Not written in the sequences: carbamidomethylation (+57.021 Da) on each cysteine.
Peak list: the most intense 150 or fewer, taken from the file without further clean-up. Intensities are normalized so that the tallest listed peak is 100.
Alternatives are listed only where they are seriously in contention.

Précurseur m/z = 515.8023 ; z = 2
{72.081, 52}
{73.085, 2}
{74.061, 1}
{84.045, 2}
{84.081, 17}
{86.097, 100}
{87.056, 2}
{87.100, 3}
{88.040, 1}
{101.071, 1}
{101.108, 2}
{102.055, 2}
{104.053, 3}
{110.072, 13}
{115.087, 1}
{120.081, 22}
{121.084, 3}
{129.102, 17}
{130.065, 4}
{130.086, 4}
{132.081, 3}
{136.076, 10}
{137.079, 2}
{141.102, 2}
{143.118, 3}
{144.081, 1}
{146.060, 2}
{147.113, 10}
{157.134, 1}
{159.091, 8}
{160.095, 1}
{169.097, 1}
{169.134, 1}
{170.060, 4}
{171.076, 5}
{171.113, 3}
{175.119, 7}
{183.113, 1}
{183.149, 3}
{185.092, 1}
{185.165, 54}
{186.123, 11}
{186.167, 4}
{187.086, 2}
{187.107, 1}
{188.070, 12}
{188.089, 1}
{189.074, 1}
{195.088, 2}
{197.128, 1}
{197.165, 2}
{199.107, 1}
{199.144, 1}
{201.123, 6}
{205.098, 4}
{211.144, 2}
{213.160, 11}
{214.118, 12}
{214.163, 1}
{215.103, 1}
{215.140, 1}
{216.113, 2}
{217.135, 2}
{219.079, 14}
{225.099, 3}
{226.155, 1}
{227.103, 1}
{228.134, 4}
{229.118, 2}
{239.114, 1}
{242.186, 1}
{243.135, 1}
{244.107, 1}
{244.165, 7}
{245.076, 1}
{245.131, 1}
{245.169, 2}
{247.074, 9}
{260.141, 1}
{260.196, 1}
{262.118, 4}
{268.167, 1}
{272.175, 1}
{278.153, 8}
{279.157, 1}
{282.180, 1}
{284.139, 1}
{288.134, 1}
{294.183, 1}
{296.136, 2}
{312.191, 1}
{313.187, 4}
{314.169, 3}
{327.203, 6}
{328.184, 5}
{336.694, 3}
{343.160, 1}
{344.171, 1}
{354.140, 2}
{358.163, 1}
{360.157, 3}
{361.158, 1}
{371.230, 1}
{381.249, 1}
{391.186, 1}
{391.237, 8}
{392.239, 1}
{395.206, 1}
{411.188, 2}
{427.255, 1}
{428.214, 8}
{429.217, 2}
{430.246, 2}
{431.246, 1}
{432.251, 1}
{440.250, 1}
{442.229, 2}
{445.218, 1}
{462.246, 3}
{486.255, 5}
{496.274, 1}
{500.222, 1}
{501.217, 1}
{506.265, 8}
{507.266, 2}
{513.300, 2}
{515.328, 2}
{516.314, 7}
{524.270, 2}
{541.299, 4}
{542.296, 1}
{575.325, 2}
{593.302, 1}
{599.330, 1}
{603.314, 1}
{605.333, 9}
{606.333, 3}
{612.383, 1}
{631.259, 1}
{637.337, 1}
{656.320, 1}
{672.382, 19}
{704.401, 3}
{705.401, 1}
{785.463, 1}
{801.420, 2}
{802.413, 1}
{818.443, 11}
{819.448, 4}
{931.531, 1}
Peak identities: immonium L/I 86.097, a(2) 185.165, immonium V 72.081, immonium K-NH3 84.081, y(1)-H2O 129.102, int(NV) 214.118, b(2) 213.160, int(NV-CO) 186.123, y(7) 818.443, y(1) 147.113, y(5) 605.333, int(NVVD) 428.214, y(4) 506.265, y(3) 391.237, y(2) 278.153, b(3) 327.203, int(DL-CO) 201.123, int(VDL) 328.184, y(1)-NH3 130.086, int(NVV) 313.187, int(IN) 228.134, a(2) M+1 186.167, y(7) M+1 819.448, int(DLM) 360.157, y(6) 704.401, immonium M 104.053, immonium L/I M+1 87.100, int(VVD) 314.169, y(5) M+1 606.333, int(DL) 229.118, int(LM-CO) 217.135, immonium V M+1 73.085, y(7)-NH3 801.420, immonium N 87.056, immonium K 101.108, y(4) M+1 507.266, int(NVVD) M+1 429.217, immonium D 88.040, y(2)-H2O 260.141, y(8) 931.531, int(VD) 215.103, int(LM) 245.131, int(VD-CO) 187.107, int(VV) 199.144, y(6) M+1 705.401, int(DLM) M+1 361.158, b(2) M+1 214.163, int(VVDL) 427.255, y(3) M+1 392.239, y(2) M+1 279.157
Candidates, best first:
1) VINVVDLMK, firm, 99%
Mods: none; Calculated mass: 1029.5893 Da; Error: +0.8 ppm; Explained intensity: 61%; Bond coverage: 8 of 8; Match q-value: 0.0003; Neutral mass: 1029.590 Da

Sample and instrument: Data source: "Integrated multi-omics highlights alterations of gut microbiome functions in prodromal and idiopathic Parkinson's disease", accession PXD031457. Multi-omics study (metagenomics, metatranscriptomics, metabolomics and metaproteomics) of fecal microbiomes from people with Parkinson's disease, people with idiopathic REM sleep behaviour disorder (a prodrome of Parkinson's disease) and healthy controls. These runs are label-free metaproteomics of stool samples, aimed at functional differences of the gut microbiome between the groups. Experimental condition: organism: human gut metagenome; material: feces. The peptides come from proteins digested with trypsin. Instrument = Q Exactive HF.